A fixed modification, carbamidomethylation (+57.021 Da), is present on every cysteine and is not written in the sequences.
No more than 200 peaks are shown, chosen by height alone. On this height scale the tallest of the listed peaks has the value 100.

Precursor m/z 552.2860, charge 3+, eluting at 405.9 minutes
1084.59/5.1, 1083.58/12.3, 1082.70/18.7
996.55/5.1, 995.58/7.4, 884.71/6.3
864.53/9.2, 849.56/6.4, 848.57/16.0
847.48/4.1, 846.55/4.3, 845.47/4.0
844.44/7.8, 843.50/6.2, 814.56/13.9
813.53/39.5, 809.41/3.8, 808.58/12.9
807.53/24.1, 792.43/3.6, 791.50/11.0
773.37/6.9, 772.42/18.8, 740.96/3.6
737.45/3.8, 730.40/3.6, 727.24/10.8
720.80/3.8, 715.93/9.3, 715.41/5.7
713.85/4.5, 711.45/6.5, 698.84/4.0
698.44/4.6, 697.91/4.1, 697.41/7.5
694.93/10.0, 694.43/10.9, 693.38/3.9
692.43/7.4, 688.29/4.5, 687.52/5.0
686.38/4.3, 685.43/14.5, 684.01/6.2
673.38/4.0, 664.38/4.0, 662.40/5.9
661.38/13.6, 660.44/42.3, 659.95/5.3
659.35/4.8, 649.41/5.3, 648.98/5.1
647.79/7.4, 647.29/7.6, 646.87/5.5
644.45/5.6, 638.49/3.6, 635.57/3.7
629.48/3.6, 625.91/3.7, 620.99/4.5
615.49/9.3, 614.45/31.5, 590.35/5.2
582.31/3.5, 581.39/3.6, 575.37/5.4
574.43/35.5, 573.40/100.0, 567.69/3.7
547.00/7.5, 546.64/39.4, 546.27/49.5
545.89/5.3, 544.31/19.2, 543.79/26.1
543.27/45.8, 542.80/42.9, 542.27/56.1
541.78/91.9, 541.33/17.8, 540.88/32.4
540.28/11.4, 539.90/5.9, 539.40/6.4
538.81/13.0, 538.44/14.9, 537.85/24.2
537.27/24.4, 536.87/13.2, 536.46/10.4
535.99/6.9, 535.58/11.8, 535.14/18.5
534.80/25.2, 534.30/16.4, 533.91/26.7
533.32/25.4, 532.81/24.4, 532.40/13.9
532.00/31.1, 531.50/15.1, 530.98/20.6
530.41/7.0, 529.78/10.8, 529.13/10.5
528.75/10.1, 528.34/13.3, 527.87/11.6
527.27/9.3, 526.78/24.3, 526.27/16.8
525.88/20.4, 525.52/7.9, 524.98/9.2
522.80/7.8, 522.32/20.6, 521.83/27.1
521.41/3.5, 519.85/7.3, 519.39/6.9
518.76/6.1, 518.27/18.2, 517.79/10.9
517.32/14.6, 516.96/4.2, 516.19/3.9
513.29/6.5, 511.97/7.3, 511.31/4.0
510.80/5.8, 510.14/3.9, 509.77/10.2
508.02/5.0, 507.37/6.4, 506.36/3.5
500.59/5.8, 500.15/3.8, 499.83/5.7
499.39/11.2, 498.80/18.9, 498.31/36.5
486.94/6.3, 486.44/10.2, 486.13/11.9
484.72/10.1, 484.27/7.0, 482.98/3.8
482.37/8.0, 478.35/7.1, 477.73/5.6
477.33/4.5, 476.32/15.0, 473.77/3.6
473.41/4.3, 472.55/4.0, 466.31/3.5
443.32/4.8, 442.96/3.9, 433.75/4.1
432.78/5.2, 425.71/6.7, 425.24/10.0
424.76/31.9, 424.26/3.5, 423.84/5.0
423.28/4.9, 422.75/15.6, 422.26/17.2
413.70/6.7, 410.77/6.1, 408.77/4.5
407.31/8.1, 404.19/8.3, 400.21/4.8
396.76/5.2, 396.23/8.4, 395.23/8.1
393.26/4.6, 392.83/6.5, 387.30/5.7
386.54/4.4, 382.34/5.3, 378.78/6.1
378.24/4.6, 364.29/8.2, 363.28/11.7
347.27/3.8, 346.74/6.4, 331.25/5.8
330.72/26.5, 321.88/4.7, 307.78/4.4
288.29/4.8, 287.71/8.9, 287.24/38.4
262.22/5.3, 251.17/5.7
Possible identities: none found
Observed mass: 1653.836 Da

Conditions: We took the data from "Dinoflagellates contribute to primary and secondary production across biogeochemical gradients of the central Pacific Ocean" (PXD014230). Filters extracted with SDS detergent method; 2 µg peptides injected on Dionex RSLCnano with online 2D active modulation, Orbitrap Fusion, MS1 380-1580 m/z at 240K resolution, data-dependent MS2. Sample conditions: organism: marine plankton community; material: particulate biomass on filter; setting: 300 m depth; station: 5. Proteolysis: trypsin. Acquisition instrument: Orbitrap Fusion. Expect fragment mass errors of up to 0.5 m/z.